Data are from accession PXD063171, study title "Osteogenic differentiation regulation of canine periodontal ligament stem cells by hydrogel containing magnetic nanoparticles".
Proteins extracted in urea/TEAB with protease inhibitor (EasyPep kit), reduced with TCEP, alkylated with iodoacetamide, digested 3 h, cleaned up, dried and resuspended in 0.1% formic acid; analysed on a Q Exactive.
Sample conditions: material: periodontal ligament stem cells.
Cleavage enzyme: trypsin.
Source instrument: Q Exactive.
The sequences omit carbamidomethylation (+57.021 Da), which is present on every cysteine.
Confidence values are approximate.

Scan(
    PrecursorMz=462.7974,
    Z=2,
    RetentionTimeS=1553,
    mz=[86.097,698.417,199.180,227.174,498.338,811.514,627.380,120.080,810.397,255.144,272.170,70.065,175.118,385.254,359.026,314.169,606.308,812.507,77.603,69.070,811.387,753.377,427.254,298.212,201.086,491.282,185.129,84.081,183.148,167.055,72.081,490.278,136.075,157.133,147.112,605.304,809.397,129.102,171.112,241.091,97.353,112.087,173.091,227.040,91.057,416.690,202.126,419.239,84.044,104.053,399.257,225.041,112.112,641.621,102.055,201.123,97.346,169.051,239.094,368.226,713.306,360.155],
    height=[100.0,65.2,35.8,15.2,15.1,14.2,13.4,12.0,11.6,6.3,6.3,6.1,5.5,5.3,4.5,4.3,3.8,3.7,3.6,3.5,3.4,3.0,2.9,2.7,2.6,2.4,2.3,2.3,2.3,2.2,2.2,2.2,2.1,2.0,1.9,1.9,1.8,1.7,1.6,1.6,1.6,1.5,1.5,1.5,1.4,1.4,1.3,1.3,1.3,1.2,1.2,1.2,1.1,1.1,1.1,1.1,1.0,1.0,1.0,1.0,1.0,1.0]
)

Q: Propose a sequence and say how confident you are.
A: ILAELLPR
Confidence: almost certain, 99%

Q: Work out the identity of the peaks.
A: y1 175.118 | y2 272.170 | y3 385.254 | y4 498.338 | y5 627.380 | y6 698.417 | b2 227.174 | b3 298.212 | b4 427.254 | y2-NH3 255.144 | y3-NH3 368.226 | a2 199.180 | a4 399.257 | int LA-CO 157.133 | int AE-CO 173.091 | int LA 185.129 | int AE 201.086 | int LAE 314.169 | Imm-P 70.065 | Imm-E-H2O 84.044 | Imm-L/I 86.097 | Imm-E 102.055 | Imm-R-NH3 112.087
Probable co-eluting peptide: IGFDAIMR (2+), giving b2 171.112 | y3 419.239 | y4 490.278 | y5 605.304 | y7 809.397